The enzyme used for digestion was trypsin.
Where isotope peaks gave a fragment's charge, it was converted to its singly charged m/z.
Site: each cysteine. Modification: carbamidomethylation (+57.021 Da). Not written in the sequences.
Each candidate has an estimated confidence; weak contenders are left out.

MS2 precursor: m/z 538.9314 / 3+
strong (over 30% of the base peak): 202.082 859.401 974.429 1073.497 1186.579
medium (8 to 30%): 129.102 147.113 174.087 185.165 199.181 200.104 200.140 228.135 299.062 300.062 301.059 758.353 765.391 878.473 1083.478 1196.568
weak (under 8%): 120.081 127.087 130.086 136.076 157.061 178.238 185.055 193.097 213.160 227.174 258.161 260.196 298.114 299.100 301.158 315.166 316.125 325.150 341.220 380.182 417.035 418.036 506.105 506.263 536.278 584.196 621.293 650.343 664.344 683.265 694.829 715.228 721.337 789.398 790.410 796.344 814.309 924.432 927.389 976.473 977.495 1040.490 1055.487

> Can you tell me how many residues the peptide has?
The peptide has 14 residues.

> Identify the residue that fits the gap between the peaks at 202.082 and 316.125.
The residue mass of asparagine (N) is 114.043, which matches the gap of 114.043.

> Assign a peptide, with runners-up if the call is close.
NSNIIVDTHDDMLK
Confidence in the match: near certain

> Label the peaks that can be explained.
147.113: y1; 260.196: y2; 506.263: y4; 621.293: y5; 758.353: y6; 859.401: y7; 974.429: y8; 1073.497: y9; 1186.579: y10; 202.082: b2; 316.125: b3; 129.102: y1-H2O; 130.086: y1-NH3; 1055.487: y9-H2O; 185.055: b2-NH3; 298.114: b3-H2O; 299.100: b3-NH3; 174.087: a2; 185.165: internal IV-CO; 199.181: internal II-CO; 200.140: internal NI-CO; 213.160: internal IV; 227.174: internal II; 228.135: internal NI; 315.166: internal SNI; 341.220: internal NII

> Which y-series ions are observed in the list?
y1, y2, y4, y5, y6, y7, y8, y9 and y10.

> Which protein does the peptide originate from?
tRNA(His) guanylyltransferase (LOC113493474, A0A7E5VG56, Trichoplusia ni), residues 244 to 257.

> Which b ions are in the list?
b2 and b3.